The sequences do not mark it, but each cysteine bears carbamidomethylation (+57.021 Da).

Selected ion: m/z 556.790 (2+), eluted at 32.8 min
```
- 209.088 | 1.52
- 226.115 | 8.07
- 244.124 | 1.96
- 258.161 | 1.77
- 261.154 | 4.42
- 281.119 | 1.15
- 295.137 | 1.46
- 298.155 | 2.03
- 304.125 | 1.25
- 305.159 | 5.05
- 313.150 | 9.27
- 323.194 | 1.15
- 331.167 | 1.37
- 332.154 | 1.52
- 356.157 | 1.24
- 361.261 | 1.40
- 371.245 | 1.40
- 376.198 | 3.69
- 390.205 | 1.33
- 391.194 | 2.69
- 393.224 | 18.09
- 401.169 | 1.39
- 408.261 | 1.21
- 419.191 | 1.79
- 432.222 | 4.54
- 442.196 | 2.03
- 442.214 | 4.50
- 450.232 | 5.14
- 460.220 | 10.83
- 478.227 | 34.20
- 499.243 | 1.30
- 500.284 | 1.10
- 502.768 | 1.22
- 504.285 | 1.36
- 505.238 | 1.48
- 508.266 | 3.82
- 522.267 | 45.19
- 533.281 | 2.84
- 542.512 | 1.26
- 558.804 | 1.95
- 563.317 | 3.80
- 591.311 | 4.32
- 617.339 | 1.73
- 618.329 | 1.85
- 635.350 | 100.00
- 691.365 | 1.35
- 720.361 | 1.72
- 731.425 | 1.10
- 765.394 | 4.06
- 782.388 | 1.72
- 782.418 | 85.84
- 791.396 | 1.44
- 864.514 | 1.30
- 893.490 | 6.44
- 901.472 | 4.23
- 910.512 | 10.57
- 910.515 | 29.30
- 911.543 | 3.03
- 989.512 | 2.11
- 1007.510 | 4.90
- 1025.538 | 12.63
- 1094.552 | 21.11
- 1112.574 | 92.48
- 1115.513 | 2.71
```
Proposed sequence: SDKFLEAFR
Assignment confidence: firm
PTMs: none; Molecular formula: C51H77N13O15; Theoretical neutral mass: 1111.5662 Da; Explained intensity: 80%; Backbone bonds with an ion: 7 of 8; Source protein: TonB accessory protein exbB (exbB, A0A0H3CAE9); Position in protein: 122-130; Taxon: Caulobacter vibrioides; Peptide ends: one end was not made by the enzyme; Stretches of unproven order: F8-R9
Interpreted peaks:
- y_2-NH3, 305.159
- b_3-H2O, 313.150
- y_3-NH3, 376.198
- int. DKF, 391.194
- y_3, 393.224
- a_4, 450.232
- b_4-H2O, 460.220
- b_4, 478.227
- y_4-NH3, 505.238
- y_4, 522.267
- a_5, 563.317
- b_5, 591.311
- y_5-H2O, 617.339
- y_5-NH3, 618.329
- y_5, 635.350
- b_6, 720.361
- y_6-NH3, 765.394
- y_6, 782.418
- b_7, 791.396
- y_7-NH3, 893.490
- y_7, 910.515
- y_8, 1025.538
- prec, 1112.574

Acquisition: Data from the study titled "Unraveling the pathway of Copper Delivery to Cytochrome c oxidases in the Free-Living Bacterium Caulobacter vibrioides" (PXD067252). Species of origin: Caulobacter vibrioides NA1000. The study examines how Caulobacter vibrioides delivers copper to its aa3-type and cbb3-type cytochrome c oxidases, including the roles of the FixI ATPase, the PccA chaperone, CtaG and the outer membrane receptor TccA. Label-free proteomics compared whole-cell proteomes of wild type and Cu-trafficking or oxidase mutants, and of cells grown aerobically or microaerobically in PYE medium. The digest was prepared with trypsin. Acquisition was done on timsTOF Pro.